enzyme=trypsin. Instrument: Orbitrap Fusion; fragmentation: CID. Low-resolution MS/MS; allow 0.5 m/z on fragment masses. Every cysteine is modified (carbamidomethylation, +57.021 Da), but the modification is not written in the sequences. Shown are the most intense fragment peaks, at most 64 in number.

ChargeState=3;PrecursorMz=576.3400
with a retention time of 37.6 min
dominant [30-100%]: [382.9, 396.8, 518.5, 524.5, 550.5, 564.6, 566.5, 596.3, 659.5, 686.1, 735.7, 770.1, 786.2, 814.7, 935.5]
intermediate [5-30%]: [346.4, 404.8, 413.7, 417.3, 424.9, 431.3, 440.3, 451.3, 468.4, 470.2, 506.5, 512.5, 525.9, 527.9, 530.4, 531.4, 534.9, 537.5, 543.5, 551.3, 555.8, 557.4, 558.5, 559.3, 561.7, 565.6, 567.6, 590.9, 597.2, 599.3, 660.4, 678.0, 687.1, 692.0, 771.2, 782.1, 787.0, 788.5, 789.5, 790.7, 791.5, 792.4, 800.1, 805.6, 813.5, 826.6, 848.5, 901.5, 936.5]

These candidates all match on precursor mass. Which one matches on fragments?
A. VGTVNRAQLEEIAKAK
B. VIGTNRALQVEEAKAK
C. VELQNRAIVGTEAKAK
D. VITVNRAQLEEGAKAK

Select A (VGTVNRAQLEEIAKAK).

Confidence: 99%
Peak labels:
y3 346.4
y4 417.3
y8++ 451.3
b9++ 470.2
y9-H2O++ 506.5
y14+++ 524.5
y5 530.4
y5 isotope 531.4
b10++ 534.9
b11++ or a6 599.3
y6 659.5
y6 isotope 660.4
y12++ 686.1
y13++ 735.7
y14++ 786.2
y7 788.5
y7 isotope 789.5
y15++ 814.7
b8 826.6
y8 901.5